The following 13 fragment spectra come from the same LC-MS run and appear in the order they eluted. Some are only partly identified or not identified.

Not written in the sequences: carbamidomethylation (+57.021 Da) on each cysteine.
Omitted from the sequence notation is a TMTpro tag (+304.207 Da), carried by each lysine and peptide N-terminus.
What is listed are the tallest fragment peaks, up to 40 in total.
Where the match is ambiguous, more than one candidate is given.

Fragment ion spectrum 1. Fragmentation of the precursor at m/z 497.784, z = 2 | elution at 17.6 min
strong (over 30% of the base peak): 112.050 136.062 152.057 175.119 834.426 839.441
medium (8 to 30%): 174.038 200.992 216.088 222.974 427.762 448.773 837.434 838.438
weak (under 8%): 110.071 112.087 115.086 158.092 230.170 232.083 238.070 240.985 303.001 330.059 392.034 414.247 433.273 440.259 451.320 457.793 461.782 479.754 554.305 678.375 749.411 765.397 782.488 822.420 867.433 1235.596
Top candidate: GAASSAAR
Posterior probability: 0.70
Next best: GSTQAAR - 0.20
Labelled peaks (top candidate):
m/z 175.12: y1
m/z 433.27: b2
m/z 678.38: b5
m/z 749.41: b6
m/z 158.09: y1-17
m/z 112.09: immonium R-17

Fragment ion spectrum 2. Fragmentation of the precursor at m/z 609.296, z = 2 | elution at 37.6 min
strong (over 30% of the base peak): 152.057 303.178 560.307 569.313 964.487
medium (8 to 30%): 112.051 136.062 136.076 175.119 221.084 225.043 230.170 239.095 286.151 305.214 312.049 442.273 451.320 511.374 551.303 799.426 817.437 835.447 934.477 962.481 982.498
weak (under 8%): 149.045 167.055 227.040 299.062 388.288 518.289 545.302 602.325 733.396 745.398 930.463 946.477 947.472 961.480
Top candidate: GSS[Phospho]LADQR
Posterior probability: 0.50
Next best: GS[Phospho]SLADQR - 0.35
Labelled peaks (top candidate):
m/z 175.12: y1
m/z 303.18: y2
m/z 602.33: y5
m/z 286.15: y2-17
m/z 518.29: b3-98
m/z 817.44: b6-98
m/z 560.31: precursor-98^2
m/z 305.21: tag ion

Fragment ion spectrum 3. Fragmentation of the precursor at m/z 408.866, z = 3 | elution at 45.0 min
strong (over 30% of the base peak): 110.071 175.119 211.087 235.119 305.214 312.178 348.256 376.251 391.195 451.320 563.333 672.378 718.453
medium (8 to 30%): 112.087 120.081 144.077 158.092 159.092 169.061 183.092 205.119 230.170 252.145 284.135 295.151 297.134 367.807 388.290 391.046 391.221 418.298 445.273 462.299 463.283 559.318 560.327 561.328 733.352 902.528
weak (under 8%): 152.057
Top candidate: ASS[Phospho]WPHR
Posterior probability: 0.90
Next best: AS[Phospho]SWPHR - 0.10
Order not fixed by the main ion series: S3-W4
Labelled peaks (top candidate):
m/z 175.12: y1
m/z 312.18: y2
m/z 205.12: y3^2
m/z 376.25: b1
m/z 463.28: b2
m/z 158.09: y1-17
m/z 295.15: y2-17
m/z 391.22: y3-18
m/z 445.27: b2-18
m/z 348.26: a1
m/z 110.07: immonium H
m/z 112.09: immonium R-17
m/z 159.09: immonium W
m/z 305.21: tag ion

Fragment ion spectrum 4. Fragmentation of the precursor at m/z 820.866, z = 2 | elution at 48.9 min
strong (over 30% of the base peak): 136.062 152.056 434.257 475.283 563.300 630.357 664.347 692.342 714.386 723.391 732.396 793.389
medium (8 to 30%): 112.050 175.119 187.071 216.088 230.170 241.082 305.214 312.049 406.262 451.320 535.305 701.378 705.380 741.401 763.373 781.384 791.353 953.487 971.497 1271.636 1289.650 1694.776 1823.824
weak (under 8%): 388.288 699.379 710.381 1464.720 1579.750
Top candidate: TS[Phospho]PSSS[Phospho]PASLSR
Posterior probability: 0.70
Next best: TSPSS[Phospho]S[Phospho]PASLSR - 0.05; TSPS[Phospho]SS[Phospho]PASLSR - 0.05; something unlisted - 0.20
Labelled peaks (top candidate):
m/z 175.12: y1
m/z 630.36: y6
m/z 406.26: b1
m/z 699.38: y7-98
m/z 475.28: b2-98
m/z 305.21: tag ion

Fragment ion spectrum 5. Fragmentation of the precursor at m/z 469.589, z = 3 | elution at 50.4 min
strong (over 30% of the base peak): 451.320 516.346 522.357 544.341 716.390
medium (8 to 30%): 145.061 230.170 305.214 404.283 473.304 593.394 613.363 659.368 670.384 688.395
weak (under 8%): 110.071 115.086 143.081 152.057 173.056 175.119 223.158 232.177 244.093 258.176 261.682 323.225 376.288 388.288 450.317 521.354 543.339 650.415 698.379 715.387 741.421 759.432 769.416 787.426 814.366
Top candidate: VS[Phospho]ADGAAK
Posterior probability: 0.99
Order not fixed by the main ion series: S2-D4
Labelled peaks:
m/z 451.32: y1
m/z 522.36: y2
m/z 261.68: y2^2
m/z 593.39: y3
m/z 650.42: y4
m/z 404.28: b1
m/z 814.37: b5
m/z 473.30: b2-98
m/z 544.34: b3-98
m/z 659.37: b4-98
m/z 716.39: b5-98
m/z 787.43: b6-98
m/z 376.29: a1
m/z 115.09: int(AA-28)
m/z 143.08: int(AA)
m/z 145.06: int(DG-28)
m/z 173.06: int(DG)
m/z 244.09: int(ADG)
m/z 305.21: tag ion

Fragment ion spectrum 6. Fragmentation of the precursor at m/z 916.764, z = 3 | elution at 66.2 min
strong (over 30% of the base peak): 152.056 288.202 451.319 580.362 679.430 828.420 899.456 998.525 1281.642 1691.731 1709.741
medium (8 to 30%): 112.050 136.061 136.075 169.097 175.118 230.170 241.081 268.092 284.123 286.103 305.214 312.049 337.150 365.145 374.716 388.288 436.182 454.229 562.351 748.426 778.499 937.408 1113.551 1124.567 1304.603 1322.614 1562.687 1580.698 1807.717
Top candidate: RTADSSS[Phospho]SEDEEEYVVEK
Posterior probability: 0.25
Next best: RTADSSSS[Phospho]EDEEEYVVEK - 0.25; RTADSS[Phospho]SSEDEEEYVVEK - 0.20; RTADS[Phospho]SSSEDEEEYVVEK - 0.15
Labelled peaks (top candidate):
m/z 451.32: y1
m/z 580.36: y2
m/z 679.43: y3
m/z 778.50: y4
m/z 748.43: b4
m/z 374.72: b4^2
m/z 1807.72: b13
m/z 562.35: y2-18
m/z 1322.61: b10-98
m/z 1580.70: b12-98
m/z 1709.74: b13-98
m/z 136.08: immonium Y
m/z 305.21: tag ion

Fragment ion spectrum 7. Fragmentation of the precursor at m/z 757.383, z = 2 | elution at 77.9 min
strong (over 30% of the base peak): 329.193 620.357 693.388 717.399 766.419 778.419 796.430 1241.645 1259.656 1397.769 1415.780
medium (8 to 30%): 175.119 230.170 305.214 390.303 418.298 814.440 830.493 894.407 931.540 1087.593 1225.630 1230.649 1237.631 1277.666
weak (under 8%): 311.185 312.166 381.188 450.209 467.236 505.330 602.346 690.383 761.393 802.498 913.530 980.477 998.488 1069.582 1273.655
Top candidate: ISDPLTSS[Phospho]PGR
Posterior probability: 0.90
Next best: ISDPLTS[Phospho]SPGR - 0.05
Order not fixed by the main ion series: P4-L5, S7-S8, P9-G10
Labelled peaks (top candidate):
m/z 175.12: y1
m/z 329.19: y3
m/z 894.41: y8
m/z 418.30: b1
m/z 505.33: b2
m/z 620.36: b3
m/z 830.49: b5
m/z 931.54: b6
m/z 311.19: y3-18
m/z 312.17: y3-17
m/z 796.43: y8-98
m/z 998.49: y10-98
m/z 602.35: b3-18
m/z 913.53: b6-18
m/z 1087.59: b8-98
m/z 390.30: a1
m/z 802.50: a5
m/z 305.21: tag ion

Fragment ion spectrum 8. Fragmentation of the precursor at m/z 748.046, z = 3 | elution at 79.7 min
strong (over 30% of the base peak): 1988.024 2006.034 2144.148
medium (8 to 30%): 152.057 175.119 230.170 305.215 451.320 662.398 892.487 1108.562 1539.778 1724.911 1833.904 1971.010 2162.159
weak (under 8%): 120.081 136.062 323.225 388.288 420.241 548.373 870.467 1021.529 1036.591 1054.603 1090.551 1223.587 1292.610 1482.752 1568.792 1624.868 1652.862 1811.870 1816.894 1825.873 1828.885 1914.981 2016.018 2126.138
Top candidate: DKS[Phospho]DSETEGLVFAR
Posterior probability: 0.55
Next best: DKSDS[Phospho]ETEGLVFAR - 0.40
Labelled peaks (top candidate):
m/z 175.12: y1
m/z 662.40: y6
m/z 892.49: y8
m/z 1021.53: y9
m/z 1108.56: y10
m/z 1223.59: y11
m/z 420.24: b1
m/z 1090.55: y10-18
m/z 1292.61: y12-98
m/z 1724.91: y13-98
m/z 1036.59: b4-98
m/z 1482.75: b8-98
m/z 1539.78: b9-98
m/z 1652.86: b10-98
m/z 120.08: immonium F
m/z 305.22: tag ion

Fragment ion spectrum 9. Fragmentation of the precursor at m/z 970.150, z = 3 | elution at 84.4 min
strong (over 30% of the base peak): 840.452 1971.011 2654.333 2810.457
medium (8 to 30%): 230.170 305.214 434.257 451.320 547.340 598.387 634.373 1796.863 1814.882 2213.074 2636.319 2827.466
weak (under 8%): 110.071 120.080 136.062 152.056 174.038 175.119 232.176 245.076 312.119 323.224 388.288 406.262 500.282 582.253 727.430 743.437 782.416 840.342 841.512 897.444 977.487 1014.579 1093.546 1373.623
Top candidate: ELSHS[Phospho]PPRENSFESSLEFK
Posterior probability: 0.85
Next best: something unlisted - 0.15
Order not fixed by the main ion series: H4-S5, P6-E13, S14-L16
Labelled peaks:
m/z 451.32: y1
m/z 598.39: y2
m/z 727.43: y3
m/z 1014.58: y6
m/z 1971.01: y14
m/z 434.26: b1
m/z 547.34: b2
m/z 634.37: b3
m/z 977.49: y14-17^2
m/z 840.45: b5-98
m/z 2213.07: b17-98
m/z 406.26: a1
m/z 110.07: immonium H
m/z 120.08: immonium F
m/z 305.21: tag ion

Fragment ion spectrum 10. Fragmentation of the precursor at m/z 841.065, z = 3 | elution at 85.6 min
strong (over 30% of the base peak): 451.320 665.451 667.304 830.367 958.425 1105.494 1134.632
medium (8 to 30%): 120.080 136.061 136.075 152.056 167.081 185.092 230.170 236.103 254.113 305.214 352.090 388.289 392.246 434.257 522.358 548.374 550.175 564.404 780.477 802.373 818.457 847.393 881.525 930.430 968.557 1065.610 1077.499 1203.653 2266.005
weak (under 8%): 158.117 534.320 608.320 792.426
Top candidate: SCDYQFPSS[Phospho]PSTDTLK
Posterior probability: 0.90
Next best: SCDYQFPS[Phospho]SPSTDTLK - 0.10
Order not fixed by the main ion series: C2-D3, P7-S9
Labelled peaks (top candidate):
m/z 451.32: y1
m/z 564.40: y2
m/z 665.45: y3
m/z 780.48: y4
m/z 881.53: y5
m/z 968.56: y6
m/z 1065.61: y7
m/z 392.25: b1
m/z 667.30: b3
m/z 830.37: b4
m/z 958.43: b5
m/z 1105.49: b6
m/z 1134.63: y8-98
m/z 802.37: a4
m/z 930.43: a5
m/z 1077.50: a6
m/z 167.08: int(PS-18)
m/z 185.09: int(PS)
m/z 352.09: int(PSS[Phospho])
m/z 120.08: immonium F
m/z 136.08: immonium Y
m/z 305.21: tag ion

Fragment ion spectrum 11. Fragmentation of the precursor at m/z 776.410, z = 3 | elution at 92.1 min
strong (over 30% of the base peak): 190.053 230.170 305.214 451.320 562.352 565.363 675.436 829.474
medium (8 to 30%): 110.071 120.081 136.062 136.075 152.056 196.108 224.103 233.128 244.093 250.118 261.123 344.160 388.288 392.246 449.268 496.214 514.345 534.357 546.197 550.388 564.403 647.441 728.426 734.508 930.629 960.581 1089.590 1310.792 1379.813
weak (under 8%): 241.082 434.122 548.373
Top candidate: SGIIPTSPT[Phospho]PYTYNK
Posterior probability: 0.55
Next best: SGIIPTS[Phospho]PTPYTYNK - 0.40
Labelled peaks (top candidate):
m/z 451.32: y1
m/z 565.36: y2
m/z 728.43: y3
m/z 829.47: y4
m/z 1089.59: y6
m/z 392.25: b1
m/z 449.27: b2
m/z 562.35: b3
m/z 675.44: b4
m/z 534.36: a3
m/z 647.44: a4
m/z 233.13: int(PY-28)
m/z 261.12: int(PY)
m/z 136.08: immonium Y
m/z 305.21: tag ion

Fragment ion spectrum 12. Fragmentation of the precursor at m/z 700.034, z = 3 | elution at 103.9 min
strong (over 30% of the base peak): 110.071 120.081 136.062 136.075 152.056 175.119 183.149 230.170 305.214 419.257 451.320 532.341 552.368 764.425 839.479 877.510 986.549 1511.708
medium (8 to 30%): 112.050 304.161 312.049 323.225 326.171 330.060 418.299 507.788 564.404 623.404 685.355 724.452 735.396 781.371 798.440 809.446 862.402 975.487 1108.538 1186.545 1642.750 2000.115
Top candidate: SVS[Phospho]GFLHFDTATK
Posterior probability: 0.65
Next best: S[Phospho]VSGFLHFDTATK - 0.35
Labelled peaks (top candidate):
m/z 451.32: y1
m/z 552.37: y2
m/z 623.40: y3
m/z 724.45: y4
m/z 839.48: y5
m/z 986.55: y6
m/z 862.40: b5
m/z 975.49: b6
m/z 764.43: b5-98
m/z 877.51: b6-98
m/z 507.79: b7-98^2
m/z 110.07: immonium H
m/z 120.08: immonium F
m/z 305.21: tag ion

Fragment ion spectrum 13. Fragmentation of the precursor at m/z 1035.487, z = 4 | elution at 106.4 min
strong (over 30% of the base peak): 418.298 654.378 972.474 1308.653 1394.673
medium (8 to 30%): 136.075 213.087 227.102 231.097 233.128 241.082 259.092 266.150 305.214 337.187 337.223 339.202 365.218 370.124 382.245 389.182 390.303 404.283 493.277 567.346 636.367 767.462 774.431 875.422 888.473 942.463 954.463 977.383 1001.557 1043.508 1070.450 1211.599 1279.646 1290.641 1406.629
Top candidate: LPGSDNLYDDPYQPEMTPGPLQPPAAPPTSTSSS[Phospho]AR
Posterior probability: 0.20
Next best: LPGSDNLYDDPYQPEMTPGPLQPPAAPPTS[Phospho]TSSSAR - 0.20; LPGSDNLYDDPYQPEMTPGPLQPPAAPPTSTSS[Phospho]SAR - 0.15; LPGSDNLYDDPYQPEMTPGPLQPPAAPPTSTS[Phospho]SSAR - 0.15; something unlisted - 0.30
Labelled peaks (top candidate):
m/z 1070.45: y10
m/z 1406.63: y14
m/z 418.30: b1
m/z 774.43: b5
m/z 888.47: b6
m/z 1001.56: b7
m/z 1279.65: b9
m/z 1394.67: b10
m/z 875.42: y9-98
m/z 972.47: y10-98
m/z 1043.51: y11-98
m/z 1211.60: y13-98
m/z 1308.65: y14-98
m/z 390.30: a1
m/z 213.09: int(DP)
m/z 227.10: int(PE)
m/z 266.15: int(PPA)
m/z 337.19: int(PPAA)
m/z 339.20: int(PLQ)
m/z 365.22: int(PGPL)
m/z 389.18: int(PYQ)
m/z 493.28: int(PGPLQ)
m/z 136.08: immonium Y
m/z 305.21: tag ion

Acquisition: Material from Mus musculus was analysed. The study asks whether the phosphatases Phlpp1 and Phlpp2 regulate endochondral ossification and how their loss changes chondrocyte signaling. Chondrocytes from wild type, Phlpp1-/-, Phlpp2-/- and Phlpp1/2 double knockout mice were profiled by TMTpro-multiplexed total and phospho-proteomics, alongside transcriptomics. Proteolytic enzyme: trypsin. Which instrument? Orbitrap Fusion Lumos.